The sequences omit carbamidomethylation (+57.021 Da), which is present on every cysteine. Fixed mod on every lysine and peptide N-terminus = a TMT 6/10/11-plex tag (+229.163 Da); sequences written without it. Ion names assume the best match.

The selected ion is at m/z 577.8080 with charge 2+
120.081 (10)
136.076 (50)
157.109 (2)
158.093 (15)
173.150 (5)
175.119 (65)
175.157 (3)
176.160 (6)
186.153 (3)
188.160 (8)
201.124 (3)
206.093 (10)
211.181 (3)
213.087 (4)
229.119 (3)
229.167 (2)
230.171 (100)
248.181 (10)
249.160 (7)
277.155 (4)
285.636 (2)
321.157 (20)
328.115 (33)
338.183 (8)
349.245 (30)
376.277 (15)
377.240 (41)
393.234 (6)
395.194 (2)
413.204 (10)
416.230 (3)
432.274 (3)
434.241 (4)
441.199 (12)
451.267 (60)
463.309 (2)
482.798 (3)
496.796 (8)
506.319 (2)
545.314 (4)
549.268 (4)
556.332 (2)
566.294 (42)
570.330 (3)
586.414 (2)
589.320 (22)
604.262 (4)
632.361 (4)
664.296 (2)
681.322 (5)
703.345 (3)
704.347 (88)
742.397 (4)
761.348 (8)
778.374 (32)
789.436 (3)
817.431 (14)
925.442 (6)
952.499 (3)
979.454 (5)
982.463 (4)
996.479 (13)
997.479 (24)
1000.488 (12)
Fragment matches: 175.119 y1, 338.183 y2, 451.267 y3, 566.294 y4, 681.322 y5, 778.374 y6, 377.240 b1, 589.320 b3, 704.347 b4, 817.431 b5, 157.109 y1-H2O, 158.093 y1-NH3, 321.157 y2-NH3, 434.241 y3-NH3, 549.268 y4-NH3, 664.296 y5-NH3, 761.348 y6-NH3, 349.245 a1, 789.436 a5, 201.124 int DL-CO, 213.087 int PD, 229.119 int DL, 249.160 int LY-CO, 277.155 int LY, 328.115 int PDD, 441.199 int PDDL, 604.262 int PDDLY, 120.081 immonium F, 136.076 immonium Y, 230.171 tag ion
Rank 1: FPDDLYR (prob. 0.99)
PTMs: only the fixed ones
Formula: C51[13C]4H80N11[15N]O15
Explained intensity: 78%
Bond coverage: 6 of 6
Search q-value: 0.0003
Neutral mass: 1153.601 Da
Residues whose order the peaks leave open: none

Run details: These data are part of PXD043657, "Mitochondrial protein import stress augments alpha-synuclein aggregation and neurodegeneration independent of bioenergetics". Sample species: Mus musculus. Sample details: material: spinal cord, Triton X-100 insoluble fraction; extract: 0.5% Triton X-100 insoluble fraction. The peptides result from digestion with trypsin. Which instrument? Orbitrap Fusion Lumos.